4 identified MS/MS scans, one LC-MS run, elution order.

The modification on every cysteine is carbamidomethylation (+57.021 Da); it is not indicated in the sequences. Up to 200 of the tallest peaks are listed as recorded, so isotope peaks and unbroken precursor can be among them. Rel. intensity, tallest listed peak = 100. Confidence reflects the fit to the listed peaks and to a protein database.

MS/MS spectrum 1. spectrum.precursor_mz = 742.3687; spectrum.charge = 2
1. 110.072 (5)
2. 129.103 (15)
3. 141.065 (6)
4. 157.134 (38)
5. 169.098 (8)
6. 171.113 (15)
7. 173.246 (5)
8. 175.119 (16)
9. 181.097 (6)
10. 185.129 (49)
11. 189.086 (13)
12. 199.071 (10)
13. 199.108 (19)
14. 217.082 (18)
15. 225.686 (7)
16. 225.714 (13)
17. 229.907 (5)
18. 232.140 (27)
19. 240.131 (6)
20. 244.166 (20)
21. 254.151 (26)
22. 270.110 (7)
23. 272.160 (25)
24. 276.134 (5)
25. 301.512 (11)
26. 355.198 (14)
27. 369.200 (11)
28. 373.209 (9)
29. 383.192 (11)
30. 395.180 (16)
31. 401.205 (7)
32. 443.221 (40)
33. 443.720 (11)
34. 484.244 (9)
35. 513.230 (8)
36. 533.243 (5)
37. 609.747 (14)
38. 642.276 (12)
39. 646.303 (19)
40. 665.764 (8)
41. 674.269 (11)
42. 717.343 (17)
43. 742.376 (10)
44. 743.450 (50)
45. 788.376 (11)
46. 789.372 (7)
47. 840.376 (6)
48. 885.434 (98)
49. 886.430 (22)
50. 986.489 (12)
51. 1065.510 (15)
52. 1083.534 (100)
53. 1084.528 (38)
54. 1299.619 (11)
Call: LASEPTPAAGTDEPK 99%
PTMs: none
Formula: C63H102N16O25
Share of listed intensity explained: 67%
Assignments: 129.103 -> y1-H2O, 157.134 -> a2, 169.098 -> PA internal, 171.113 -> PT-CO internal, 181.097 -> PT-H2O internal, 185.129 -> b2, 189.086 -> SE-CO internal, 199.071 -> SE-H2O internal, 199.108 -> PT internal, 217.082 -> SE internal, 244.166 -> y2, 254.151 -> b3-H2O, 272.160 -> b3, 355.198 -> y3-H2O, 373.209 -> y3, 383.192 -> b4-H2O, 401.205 -> b4, 443.221 -> y9++, 443.720 -> y9++ isotope, 513.230 -> PAAGTD internal, 646.303 -> y6, 717.343 -> y7, 788.376 -> y8, 885.434 -> y9, 886.430 -> y9 isotope, 986.489 -> y10, 1083.534 -> y11, 1299.619 -> y13

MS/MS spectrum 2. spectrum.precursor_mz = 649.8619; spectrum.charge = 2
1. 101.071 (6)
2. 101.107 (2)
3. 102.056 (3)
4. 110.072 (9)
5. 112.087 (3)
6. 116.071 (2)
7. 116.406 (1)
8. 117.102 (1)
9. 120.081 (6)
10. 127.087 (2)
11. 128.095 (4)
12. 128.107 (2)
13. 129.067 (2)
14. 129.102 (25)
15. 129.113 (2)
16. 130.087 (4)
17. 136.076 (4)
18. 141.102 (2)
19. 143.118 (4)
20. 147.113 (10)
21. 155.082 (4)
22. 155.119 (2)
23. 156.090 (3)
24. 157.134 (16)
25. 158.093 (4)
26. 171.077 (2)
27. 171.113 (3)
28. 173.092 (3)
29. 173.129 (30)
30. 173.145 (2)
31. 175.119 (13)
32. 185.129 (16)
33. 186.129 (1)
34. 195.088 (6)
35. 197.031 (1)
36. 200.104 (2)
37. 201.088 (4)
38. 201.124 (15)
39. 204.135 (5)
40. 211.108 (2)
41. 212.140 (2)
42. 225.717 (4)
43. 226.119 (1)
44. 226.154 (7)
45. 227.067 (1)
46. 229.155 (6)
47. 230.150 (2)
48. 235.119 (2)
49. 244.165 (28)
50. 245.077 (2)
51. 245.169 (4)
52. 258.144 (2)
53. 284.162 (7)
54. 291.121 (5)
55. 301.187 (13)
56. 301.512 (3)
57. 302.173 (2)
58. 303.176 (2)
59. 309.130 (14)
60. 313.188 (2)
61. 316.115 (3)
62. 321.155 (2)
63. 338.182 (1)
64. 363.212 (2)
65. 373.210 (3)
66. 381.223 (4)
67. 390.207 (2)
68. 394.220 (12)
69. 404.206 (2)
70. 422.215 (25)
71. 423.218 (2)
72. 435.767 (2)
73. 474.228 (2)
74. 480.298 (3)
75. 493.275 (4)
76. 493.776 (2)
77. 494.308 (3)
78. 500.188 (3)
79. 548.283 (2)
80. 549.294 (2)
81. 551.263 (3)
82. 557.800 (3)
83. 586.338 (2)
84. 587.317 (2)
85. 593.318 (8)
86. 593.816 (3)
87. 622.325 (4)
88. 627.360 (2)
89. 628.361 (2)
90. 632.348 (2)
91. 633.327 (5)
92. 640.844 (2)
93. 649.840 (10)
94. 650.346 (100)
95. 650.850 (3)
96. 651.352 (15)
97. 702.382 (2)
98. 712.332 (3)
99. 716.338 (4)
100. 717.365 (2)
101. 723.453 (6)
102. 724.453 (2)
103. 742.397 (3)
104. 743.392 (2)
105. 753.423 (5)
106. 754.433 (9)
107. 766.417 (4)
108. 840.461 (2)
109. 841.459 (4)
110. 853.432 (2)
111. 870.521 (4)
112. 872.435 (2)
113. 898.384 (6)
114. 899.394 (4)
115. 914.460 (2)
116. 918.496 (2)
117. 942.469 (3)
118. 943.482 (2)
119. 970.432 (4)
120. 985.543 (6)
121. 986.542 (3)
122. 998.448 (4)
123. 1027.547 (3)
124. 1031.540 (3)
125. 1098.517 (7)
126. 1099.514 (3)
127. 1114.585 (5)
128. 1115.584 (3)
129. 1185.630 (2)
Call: IAEDFTKLHPK 99%
PTMs: none
Formula: C60H95N15O17
Share of listed intensity explained: 28%
Protein match: Extracellular solute-binding protein (OGH68_28780, A0ABY6IGM8)
Assignments: 101.107 -> immonium K, 102.056 -> immonium E, 110.072 -> immonium H, 120.081 -> immonium F, 129.102 -> y1-H2O, 130.087 -> y1-NH3, 147.113 -> y1, 157.134 -> a2, 185.129 -> b2, 226.154 -> y2-H2O, 244.165 -> y2, 245.169 -> y2 isotope, 316.115 -> AED internal, 363.212 -> y3-H2O, 381.223 -> y3, 435.767 -> y7++, 493.275 -> y8++, 493.776 -> y8++ isotope, 494.308 -> y4, 549.294 -> y9-NH3++, 557.800 -> y9++, 593.318 -> y10++, 593.816 -> y10++ isotope, 723.453 -> y6, 724.453 -> y6 isotope, 870.521 -> y7, 918.496 -> b8, 985.543 -> y8, 986.542 -> y8 isotope, 1114.585 -> y9, 1115.584 -> y9 isotope, 1185.630 -> y10

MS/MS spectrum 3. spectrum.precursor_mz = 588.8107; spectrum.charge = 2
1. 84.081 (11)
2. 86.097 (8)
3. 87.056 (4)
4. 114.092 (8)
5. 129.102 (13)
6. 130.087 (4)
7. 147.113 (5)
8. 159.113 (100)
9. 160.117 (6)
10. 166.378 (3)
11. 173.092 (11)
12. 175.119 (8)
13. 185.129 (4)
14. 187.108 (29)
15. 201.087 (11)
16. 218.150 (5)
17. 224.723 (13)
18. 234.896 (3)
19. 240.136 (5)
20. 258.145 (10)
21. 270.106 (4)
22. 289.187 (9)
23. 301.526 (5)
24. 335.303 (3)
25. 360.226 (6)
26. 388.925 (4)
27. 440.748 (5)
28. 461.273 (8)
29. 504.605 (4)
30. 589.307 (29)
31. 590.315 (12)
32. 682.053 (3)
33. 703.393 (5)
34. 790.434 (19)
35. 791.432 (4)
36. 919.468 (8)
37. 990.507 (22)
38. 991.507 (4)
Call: SVAESLETAAAK 99%
PTMs: none
Formula: C49H85N13O20
Share of listed intensity explained: 73%
Protein match: Protein GrpE (grpE, A0ABY6I8V7)
Assignments: 84.081 -> immonium K-NH3, 86.097 -> immonium L/I, 129.102 -> y1-H2O, 130.087 -> y1-NH3, 147.113 -> y1, 159.113 -> a2, 160.117 -> a2 isotope, 173.092 -> TA internal, 187.108 -> b2, 201.087 -> AE internal, 218.150 -> y2, 240.136 -> b3-H2O, 258.145 -> b3, 289.187 -> y3, 360.226 -> y4, 461.273 -> y5, 703.393 -> y7, 790.434 -> y8, 791.432 -> y8 isotope, 919.468 -> y9, 990.507 -> y10, 991.507 -> y10 isotope

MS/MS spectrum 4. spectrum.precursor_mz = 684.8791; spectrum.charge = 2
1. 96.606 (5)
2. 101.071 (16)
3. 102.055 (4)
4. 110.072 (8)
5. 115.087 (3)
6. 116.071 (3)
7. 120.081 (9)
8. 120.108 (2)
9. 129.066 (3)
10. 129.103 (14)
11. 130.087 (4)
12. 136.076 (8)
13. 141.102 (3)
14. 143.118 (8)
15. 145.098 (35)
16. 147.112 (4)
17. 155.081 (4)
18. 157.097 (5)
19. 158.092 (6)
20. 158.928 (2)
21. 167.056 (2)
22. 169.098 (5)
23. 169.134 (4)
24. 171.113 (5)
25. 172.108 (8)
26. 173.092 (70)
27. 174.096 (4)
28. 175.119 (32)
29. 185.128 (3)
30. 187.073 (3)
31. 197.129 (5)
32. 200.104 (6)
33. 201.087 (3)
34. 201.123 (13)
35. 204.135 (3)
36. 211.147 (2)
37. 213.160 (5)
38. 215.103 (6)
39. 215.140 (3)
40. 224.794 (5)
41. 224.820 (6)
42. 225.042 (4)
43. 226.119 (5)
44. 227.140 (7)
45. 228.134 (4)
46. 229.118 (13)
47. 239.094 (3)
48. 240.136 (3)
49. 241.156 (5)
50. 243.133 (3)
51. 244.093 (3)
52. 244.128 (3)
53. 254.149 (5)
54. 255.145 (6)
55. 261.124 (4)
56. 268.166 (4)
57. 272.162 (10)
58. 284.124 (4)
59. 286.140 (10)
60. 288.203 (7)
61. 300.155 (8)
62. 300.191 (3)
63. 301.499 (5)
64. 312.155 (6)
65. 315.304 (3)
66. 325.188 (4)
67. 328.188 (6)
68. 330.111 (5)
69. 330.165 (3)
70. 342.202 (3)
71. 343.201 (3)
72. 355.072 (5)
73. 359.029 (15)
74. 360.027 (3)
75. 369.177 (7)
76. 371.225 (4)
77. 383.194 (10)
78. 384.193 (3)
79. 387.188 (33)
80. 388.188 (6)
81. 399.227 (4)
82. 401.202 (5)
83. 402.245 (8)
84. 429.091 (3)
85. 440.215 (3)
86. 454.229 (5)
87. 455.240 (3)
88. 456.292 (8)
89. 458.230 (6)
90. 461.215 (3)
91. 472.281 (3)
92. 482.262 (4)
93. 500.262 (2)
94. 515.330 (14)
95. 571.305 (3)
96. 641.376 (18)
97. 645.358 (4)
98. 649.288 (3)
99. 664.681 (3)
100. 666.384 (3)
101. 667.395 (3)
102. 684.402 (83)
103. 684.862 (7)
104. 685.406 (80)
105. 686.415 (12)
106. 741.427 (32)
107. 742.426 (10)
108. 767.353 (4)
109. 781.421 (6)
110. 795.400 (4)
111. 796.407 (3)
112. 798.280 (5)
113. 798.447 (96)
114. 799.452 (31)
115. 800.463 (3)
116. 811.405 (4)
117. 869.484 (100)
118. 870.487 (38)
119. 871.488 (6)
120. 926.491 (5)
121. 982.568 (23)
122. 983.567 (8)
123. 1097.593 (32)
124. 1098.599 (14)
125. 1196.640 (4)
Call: TAVDIAGPELGAVR 99%
PTMs: none
Formula: C59H101N17O20
Share of listed intensity explained: 58%
Protein match: Nicotinate phosphoribosyltransferase (OGH68_13230, A0ABY6I676)
Assignments: 101.071 -> AG-CO internal, 102.055 -> immonium E, 129.066 -> AG internal, 143.118 -> AV-CO internal, 145.098 -> a2, 155.081 -> b2-H2O, 158.092 -> y1-NH3, 171.113 -> AV internal, 173.092 -> b2, 174.096 -> b2 isotope, 175.119 -> y1, 185.128 -> IA internal, 201.123 -> DI-CO internal, 215.103 -> VD internal, 215.140 -> EL-CO internal, 226.119 -> AGP internal, 228.134 -> GAV internal, 229.118 -> DI internal, 243.133 -> EL internal, 254.149 -> b3-H2O, 272.162 -> b3, 284.124 -> GPE internal, 286.140 -> AVD internal, 300.155 -> DIA internal, 328.188 -> VDI internal, 369.177 -> b4-H2O, 387.188 -> b4, 388.188 -> b4 isotope, 399.227 -> AVDI internal, 402.245 -> y4, 482.262 -> b5-H2O, 515.330 -> y5, 571.305 -> b6, 741.427 -> y7, 742.426 -> y7 isotope, 781.421 -> y8-NH3, 798.447 -> y8, 799.452 -> y8 isotope, 869.484 -> y9, 870.487 -> y9 isotope, 871.488 -> y9 2nd isotope, 982.568 -> y10, 983.567 -> y10 isotope, 1097.593 -> y11, 1098.599 -> y11 isotope

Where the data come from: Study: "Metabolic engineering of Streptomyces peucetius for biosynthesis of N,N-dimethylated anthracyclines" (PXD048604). Organism(s): Streptomyces peucetius subsp. caesius. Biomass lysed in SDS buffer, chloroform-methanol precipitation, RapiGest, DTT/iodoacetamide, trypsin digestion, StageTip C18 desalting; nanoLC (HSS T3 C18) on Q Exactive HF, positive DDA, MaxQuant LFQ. Digestion protease: trypsin. The fragmentation method was HCD, and the measurements were made on Q Exactive HF.